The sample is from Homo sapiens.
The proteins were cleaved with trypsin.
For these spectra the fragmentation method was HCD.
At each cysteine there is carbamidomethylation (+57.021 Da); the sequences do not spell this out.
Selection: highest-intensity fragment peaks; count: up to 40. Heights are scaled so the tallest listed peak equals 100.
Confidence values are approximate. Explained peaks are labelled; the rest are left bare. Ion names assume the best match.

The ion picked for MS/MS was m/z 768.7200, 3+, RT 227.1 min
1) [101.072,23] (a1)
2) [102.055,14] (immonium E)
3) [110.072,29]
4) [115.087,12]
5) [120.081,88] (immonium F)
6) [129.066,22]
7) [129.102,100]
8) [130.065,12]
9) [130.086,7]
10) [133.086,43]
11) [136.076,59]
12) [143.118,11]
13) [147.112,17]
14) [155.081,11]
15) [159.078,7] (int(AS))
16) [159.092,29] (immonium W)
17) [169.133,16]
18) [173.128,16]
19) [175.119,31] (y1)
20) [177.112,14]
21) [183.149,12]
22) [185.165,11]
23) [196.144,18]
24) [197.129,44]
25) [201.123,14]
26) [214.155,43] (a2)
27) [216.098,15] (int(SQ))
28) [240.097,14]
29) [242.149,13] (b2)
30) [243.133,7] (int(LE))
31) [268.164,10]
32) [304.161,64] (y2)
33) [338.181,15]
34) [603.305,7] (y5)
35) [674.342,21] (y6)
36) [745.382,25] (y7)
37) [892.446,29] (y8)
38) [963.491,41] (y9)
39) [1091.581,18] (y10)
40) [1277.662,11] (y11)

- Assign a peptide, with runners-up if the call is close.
  QIASQLEQEWKAFAAALDER
How sure: 0.90